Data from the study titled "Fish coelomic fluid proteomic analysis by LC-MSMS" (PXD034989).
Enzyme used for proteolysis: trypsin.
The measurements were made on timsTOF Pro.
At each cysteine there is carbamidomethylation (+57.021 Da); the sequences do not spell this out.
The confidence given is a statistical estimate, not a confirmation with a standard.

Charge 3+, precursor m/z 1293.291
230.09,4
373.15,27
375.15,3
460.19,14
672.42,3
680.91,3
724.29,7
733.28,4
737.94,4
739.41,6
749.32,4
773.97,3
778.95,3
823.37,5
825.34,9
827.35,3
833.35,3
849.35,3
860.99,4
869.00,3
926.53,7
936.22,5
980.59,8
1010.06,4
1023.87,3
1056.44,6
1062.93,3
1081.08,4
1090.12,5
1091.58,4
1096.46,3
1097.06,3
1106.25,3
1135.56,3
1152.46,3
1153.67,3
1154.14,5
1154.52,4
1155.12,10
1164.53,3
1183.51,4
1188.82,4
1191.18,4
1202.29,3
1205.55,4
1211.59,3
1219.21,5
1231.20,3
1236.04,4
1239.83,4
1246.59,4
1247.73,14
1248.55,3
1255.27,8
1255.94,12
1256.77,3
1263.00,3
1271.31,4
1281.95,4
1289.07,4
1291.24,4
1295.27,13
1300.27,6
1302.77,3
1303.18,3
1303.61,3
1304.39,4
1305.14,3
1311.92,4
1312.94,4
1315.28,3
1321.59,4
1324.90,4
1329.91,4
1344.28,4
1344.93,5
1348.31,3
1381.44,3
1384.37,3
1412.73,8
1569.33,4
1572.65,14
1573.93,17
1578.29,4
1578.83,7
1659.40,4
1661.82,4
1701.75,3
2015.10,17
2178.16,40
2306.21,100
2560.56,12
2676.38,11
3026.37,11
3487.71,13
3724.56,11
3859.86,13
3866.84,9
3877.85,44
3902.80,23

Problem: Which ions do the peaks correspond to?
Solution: 2306.21: b20+, 3877.85: parent+, 2178.16: b19+, 373.15: y3+, 2015.10: b18+, 1573.93: b15+, 1247.73: b12+, 1572.65: y14+, 460.19: y4+, 3487.71: b31-H2O+, 3026.37: y26+, 2676.38: b24+, 825.34: y7+, 980.59: b9+, 724.29: y6+, 926.53: b17++, 739.41: b7+, 737.94: b14++, 1081.08: b19-NH3++, 1303.18: b23++, 680.91: b13++, 778.95: b15-NH3++, 869.00: b16++

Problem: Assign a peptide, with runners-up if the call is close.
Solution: {"QVLAVNNLKPAVINVYDYYQPSDAFETTYTSPCP": "very high"}